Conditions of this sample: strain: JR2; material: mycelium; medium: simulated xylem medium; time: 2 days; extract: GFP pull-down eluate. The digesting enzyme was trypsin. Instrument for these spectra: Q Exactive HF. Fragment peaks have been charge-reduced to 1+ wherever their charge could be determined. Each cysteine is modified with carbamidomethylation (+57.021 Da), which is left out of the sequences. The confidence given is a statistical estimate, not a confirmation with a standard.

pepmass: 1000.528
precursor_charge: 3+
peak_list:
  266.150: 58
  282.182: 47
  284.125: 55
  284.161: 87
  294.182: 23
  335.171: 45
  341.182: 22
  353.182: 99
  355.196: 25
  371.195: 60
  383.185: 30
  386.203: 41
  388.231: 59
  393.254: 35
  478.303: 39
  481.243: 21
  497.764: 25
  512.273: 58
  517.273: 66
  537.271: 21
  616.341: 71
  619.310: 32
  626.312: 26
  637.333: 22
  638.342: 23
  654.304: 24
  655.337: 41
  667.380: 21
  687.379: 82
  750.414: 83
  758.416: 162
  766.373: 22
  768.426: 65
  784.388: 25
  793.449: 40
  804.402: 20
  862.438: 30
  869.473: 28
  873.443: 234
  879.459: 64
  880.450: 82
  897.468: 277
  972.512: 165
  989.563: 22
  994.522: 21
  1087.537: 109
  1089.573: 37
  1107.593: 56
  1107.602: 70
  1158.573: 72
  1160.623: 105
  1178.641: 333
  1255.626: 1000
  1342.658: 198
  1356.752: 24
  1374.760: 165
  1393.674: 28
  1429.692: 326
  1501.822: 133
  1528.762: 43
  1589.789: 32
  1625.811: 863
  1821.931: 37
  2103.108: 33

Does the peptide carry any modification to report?
No, none.

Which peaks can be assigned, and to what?
1255.626 = y13; 1625.811 = y17; 1178.641 = b12; 1429.692 = y15; 897.468 = b9; 873.443 = y9; 1342.658 = y14; 972.512 = y10; 1374.760 = b14; 758.416 = y8; 1087.537 = y11; 1160.623 = b12-H2O; 284.161 = int. PVS; 750.414 = b8-H2O; 687.379 = y7; 1158.573 = y12; 616.341 = y6; 1107.602 = b11; 517.273 = y5; 768.426 = b8; 879.459 = b9-H2O; 371.195 = y8-NH3++; 388.231 = y4; 266.150 = int. PVS-H2O; 512.273 = int. PATLE; 284.125 = int. PAD; 282.182 = int. PLA; 1528.762 = y16; 386.203 = b4; 655.337 = b7; 478.303 = int. PLAPV; 1821.931 = y19; 2103.108 = y22; 619.310 = y13-H2O++; 869.473 = a9; 1356.752 = b14-H2O; 294.182 = int. PVP; 637.333 = b7-H2O; 994.522 = b10; 537.271 = b6-NH3; 804.402 = y17-H2O++

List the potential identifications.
{"TGINPATLEPLAPVPVSSPADVDAAVEAAAR": "confident"}

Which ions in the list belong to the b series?
b4, b7, b8, b9, b10, b11, b12 and b14.

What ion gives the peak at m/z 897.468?
What appears at m/z 897.468 is b9, namely the first 9 residues (TGINPATLE), charge 1+.